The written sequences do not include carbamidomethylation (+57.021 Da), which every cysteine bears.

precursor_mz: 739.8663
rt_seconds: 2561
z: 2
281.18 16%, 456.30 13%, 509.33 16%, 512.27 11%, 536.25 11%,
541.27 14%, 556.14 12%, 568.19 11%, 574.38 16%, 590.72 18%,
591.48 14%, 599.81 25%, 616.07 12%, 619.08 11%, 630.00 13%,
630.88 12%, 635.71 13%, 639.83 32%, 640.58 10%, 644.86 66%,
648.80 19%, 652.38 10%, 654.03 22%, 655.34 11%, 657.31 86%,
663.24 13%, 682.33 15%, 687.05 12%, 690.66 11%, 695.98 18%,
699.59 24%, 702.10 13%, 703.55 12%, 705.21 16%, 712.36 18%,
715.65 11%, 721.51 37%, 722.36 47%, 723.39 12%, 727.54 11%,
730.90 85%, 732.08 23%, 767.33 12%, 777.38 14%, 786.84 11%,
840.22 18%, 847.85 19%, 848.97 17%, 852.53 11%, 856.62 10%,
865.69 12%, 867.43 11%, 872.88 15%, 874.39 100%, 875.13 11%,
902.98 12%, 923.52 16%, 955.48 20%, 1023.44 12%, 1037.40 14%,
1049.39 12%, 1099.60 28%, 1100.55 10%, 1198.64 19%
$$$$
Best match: TVIQNRQDGSVDF, probability 0.99
Formula: C62H99N19O23; Share of listed intensity explained: 28%; Bond coverage: 8 of 12; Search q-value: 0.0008; Source protein: Fibrinogen beta chain (FGB, P02675); Measured neutral mass: 1477.718 Da; Order taken from the database: T1-V2, I3-Q4, Q7-D8, G9-S10
Interpreted peaks:
ion	m/z
b12++	657.31
parent-H2O++	730.90
y11++	639.83
b10	1099.60
b8	955.48
b11	1198.64
b6	712.36
y2	281.18
y8	923.52
y9	1037.40
y7	767.33
b10 M+1	1100.55

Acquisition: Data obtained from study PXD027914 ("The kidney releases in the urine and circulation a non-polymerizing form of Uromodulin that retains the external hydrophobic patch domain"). The specimen is from Homo sapiens. Recorded for this sample: method: Orbitrap Fusion Lumos, chymotrypsin digest, CID. Enzyme: chymotrypsin. Fragmented by CID. Fragment m/z values are accurate only to about 0.5.